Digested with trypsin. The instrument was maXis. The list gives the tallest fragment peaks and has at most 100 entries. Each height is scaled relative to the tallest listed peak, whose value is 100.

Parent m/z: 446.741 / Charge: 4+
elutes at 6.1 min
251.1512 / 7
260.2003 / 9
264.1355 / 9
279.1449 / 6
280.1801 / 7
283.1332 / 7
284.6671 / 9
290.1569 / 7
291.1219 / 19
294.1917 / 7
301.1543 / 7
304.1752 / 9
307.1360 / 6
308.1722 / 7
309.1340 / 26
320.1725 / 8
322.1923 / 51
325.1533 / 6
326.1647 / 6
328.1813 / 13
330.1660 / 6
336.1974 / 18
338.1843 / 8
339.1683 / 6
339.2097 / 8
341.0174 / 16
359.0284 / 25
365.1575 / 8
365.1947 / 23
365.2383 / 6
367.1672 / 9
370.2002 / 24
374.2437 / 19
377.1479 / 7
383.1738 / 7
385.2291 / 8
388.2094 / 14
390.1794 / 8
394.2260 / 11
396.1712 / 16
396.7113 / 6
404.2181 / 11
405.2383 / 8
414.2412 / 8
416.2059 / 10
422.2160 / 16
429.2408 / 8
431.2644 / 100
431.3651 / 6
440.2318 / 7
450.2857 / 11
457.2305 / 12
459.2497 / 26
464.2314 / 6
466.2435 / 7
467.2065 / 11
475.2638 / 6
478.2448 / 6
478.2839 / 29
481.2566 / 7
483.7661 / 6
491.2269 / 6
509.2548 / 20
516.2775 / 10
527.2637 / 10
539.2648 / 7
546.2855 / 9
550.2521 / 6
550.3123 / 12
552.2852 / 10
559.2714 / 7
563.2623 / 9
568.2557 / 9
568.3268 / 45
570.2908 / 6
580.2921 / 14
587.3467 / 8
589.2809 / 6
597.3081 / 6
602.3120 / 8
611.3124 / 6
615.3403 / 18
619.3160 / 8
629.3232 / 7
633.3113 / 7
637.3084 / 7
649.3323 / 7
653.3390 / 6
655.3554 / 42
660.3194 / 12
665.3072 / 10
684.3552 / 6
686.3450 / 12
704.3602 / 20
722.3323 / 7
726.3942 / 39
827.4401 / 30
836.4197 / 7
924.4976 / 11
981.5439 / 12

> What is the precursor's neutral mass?
By the relation M = (m/z − 1.00728) × 4, M is 1782.935 Da.

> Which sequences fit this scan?
- GVAHIHSTGPTASHGNIK, 99%

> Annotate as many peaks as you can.
ion	m/z
y2	260.2003
y5(2+)	284.6671
b6(2+)	308.1722
internal-HGN	309.1340
internal-IHS-18	320.1725
internal-AHI	322.1923
y6(2+)	328.1813
internal-IHS	338.1843
b4	365.1947
y3	374.2437
internal-HIH	388.2094
y4-17	414.2412
internal-HGNI	422.2160
y4	431.2644
a5	450.2857
internal-AHIH	459.2497
b5	478.2839
y5	568.3268
a6	587.3467
b6	615.3403
y6	655.3554
b7-18	684.3552
y7	726.3942
y8	827.4401
y9	924.4976

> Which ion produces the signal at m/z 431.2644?
The annotation at m/z 431.2644 is y4, which stands for the last 4 residues (GNIK), charge 1+.